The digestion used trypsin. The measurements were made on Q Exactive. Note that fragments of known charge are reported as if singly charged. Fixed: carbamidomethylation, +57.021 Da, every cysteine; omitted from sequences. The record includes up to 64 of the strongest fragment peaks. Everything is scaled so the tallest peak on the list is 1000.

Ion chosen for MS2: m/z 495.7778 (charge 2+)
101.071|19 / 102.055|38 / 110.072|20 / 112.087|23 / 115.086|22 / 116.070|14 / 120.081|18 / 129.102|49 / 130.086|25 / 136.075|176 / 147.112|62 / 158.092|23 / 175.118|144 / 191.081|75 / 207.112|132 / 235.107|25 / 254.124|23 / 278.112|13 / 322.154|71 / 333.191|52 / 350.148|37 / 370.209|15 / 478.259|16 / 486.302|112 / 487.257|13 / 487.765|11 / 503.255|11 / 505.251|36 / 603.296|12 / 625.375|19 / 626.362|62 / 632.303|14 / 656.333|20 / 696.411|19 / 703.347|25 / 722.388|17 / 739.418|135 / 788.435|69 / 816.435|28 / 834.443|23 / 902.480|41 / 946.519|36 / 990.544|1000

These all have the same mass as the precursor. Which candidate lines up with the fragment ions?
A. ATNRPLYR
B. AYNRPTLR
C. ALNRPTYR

AYNRPTLR, option B.

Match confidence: 99%
Labelled peaks:
* 112.087 = Imm-R-NH3
* 136.075 = Imm-Y
* 158.092 = y1-NH3
* 175.118 = y1
* 207.112 = a2
* 235.107 = b2
* 370.209 = y6-NH3 2+
* 486.302 = y4
* 505.251 = b4
* 625.375 = y5-NH3
* 703.347 = b6
* 739.418 = y6-NH3
* 788.435 = a7
* 816.435 = b7
* 902.480 = y7-NH3
* 990.544 = precursor